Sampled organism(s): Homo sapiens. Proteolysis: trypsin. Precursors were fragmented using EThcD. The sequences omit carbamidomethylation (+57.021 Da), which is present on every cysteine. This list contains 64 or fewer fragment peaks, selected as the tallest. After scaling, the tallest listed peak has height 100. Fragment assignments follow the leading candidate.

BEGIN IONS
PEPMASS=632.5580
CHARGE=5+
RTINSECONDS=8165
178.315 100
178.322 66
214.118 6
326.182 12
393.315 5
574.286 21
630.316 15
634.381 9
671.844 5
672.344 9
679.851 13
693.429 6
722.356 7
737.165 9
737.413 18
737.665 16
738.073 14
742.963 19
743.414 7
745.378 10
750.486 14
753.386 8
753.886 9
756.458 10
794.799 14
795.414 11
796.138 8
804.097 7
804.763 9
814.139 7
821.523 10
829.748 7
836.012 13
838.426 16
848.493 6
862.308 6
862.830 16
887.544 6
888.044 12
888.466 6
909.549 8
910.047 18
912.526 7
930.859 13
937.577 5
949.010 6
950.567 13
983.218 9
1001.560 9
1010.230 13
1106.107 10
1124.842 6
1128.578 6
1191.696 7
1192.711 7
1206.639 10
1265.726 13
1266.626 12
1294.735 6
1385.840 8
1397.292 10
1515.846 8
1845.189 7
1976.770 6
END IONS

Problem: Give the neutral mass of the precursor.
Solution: The calculation (m/z − 1.00728) × 5 returns 3157.754 Da.

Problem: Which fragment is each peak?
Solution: 574.29 is z5, 742.96 is c14++, 910.05 is c17++ isotope, 862.83 is c24+++, 838.43 is z15++, 630.32 is y11++, 794.80 is c22+++, 750.49 is c7, 679.85 is y12++, 836.01 is c16++, 950.57 is c9, 930.86 is c26+++, 1010.23 is z28+++, 756.46 is c21+++, 745.38 is z13++, 821.52 is c8, 753.89 is y13++ isotope, 909.55 is c17++, 753.39 is y13++, 1385.84 is c13, 1191.70 is c22++, 804.10 is z22+++, 693.43 is c13++, 214.12 is b2, 671.84 is z12++

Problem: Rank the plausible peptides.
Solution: NVPLPVIAELPPKVSVFVPPRDGFFGNPR (almost certain)

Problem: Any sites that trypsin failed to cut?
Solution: Missed cleavage count: 2; located after K13 and R21.